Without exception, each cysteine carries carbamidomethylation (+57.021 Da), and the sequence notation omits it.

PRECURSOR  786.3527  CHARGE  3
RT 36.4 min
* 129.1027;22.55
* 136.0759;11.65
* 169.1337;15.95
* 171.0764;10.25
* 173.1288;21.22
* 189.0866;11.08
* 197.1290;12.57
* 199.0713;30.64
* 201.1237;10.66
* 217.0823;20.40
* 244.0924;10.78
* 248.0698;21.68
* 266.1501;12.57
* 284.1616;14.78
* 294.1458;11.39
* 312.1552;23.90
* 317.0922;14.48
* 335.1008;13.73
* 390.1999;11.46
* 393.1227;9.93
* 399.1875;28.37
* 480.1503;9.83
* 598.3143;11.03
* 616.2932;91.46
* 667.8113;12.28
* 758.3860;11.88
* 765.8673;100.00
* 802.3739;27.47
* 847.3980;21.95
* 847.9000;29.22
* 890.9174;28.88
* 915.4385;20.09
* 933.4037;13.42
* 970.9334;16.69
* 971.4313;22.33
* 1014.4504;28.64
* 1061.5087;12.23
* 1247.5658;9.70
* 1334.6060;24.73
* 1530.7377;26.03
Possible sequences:
1. ESLSCSYPVSADKMWPENEK	0.99
Modified residues: only the fixed ones
Calculated monoisotopic mass: 2356.0351 Da
Precursor mass error: +0.5 ppm
Precursor neutral mass: 2356.036 Da
Order not shown by the fragments: E1-S2, P8-V9, A11-D12, P16-E17, N18-K20
Marked peaks: y3 +NEK (390.1999), y5 +PE (616.2932), y6 +W (802.3739), y7 +M (933.4037), y8 +K (1061.5087), y10 +AD (1247.5658), y11 +S (1334.6060), y11^2 (667.8113), y13 +PV (1530.7377), y13^2 (765.8673), y14^2 +Y (847.3980), y15^2 +S (890.9174), y16^2 +C (970.9334), y17^2 +S (1014.4504), b2 +ES (217.0823), y1-H2O (129.1027), b2-H2O (199.0713), b3-H2O (312.1552), b4-H2O (399.1875), a2 (189.0866), internal-PV-CO (169.1337), internal-SL-CO (173.1288), internal-PV (197.1290), internal-SL (201.1237), internal-EN (244.0924), internal-SC (248.0698), internal-PVS-H2O (266.1501), internal-PVS (284.1616), internal-SCS-H2O (317.0922), internal-SCS (335.1008), Imm-Y (136.0759), y14^2 M+1 (847.9000), y16^2 M+1 (971.4313)

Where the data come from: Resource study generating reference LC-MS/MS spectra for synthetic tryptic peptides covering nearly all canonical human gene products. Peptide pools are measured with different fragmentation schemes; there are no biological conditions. Conditions of this sample: run type: standard. Spectra were acquired by HCD fragmentation. Source: synthetic peptides.